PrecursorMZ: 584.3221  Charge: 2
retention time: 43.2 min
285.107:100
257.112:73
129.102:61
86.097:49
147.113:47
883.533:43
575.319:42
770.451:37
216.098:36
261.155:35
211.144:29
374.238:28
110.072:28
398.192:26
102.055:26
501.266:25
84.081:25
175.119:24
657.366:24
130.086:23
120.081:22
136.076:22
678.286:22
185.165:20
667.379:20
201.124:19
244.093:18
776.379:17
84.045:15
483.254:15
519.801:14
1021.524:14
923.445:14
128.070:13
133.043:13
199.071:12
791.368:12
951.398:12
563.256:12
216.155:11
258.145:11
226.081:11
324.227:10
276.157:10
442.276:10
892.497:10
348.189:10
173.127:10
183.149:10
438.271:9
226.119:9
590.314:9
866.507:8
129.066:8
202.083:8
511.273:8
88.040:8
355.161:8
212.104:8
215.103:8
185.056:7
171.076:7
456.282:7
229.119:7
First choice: [Delta:H(2)C(2)]-EELLRPQEK (75%)
Marked peaks: 147.113 [y1 +K]; 276.157 [y2 +E]; 501.266 [y4 +PQ]; 657.366 [y5 +R]; 770.451 [y6 +L]; 883.533 [y7 +L]; 442.276 [y7^2]; 285.107 [b2 +[Delta:H(2)C(2)]-EE]; 398.192 [b3 +L]; 511.273 [b4 +L]; 667.379 [b5 +R]; 892.497 [b7 +PQ]; 1021.524 [b8 +E]; 129.102 [y1-H2O]; 130.086 [y1-NH3]; 258.145 [y2-H2O]; 483.254 [y4-H2O]; 866.507 [y7-NH3]; 128.070 [a1]; 257.112 [a2]; 575.319 [precursor-H2O^2]; 226.119 [PQ internal]; 355.161 [PQE internal]; 84.045 [Imm-E-H2O]; 84.081 [Imm-K-NH3]; 86.097 [Imm-L/I]; 102.055 [Imm-E]

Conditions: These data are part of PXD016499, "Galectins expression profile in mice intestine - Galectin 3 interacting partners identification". Species: Mus musculus. Protease: trypsin. These are HCD spectra.